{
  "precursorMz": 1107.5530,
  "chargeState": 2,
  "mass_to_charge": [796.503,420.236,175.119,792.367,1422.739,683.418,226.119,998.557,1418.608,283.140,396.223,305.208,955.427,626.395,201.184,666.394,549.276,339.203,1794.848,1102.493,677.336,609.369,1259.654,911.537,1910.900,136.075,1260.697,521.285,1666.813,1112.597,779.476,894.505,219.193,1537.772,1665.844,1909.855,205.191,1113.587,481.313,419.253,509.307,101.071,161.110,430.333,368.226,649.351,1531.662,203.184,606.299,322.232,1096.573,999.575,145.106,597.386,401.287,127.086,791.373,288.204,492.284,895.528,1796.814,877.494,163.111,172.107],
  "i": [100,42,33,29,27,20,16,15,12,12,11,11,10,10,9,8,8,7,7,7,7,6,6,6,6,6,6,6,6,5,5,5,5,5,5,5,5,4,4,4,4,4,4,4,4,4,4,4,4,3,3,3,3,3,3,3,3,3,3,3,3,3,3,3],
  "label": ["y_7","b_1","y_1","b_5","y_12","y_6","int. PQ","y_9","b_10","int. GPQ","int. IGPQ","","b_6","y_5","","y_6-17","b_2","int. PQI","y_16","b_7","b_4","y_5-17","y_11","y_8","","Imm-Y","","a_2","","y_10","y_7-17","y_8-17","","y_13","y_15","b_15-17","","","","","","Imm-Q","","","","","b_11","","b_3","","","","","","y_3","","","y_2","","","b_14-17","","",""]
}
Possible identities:
1) [+304.2054]-N[+0.9840]EGADYFNSDIGPQILR: 0.99
Modified residues: an iTRAQ 8-plex tag on the N-terminus and deamidation on N1 | Error: +0.3 ppm | Share of listed intensity explained: 80% | Bond coverage: 15 of 16 | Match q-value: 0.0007 | Source protein: Ribulose bisphosphate carboxylase large chain (rbcL, Q9TK52) | Location: 435-451 | Protein's organism: Phaeodactylum tricornutum | Neutral mass: 2213.091 Da

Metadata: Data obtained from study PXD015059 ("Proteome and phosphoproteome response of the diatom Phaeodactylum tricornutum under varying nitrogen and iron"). The biological material was derived from Phaeodactylum tricornutum. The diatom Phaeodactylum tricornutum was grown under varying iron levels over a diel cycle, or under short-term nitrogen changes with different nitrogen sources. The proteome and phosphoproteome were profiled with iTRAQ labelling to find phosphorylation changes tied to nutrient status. Sample details: material: cells. The protease used was trypsin. Which instrument? LTQ Orbitrap Velos.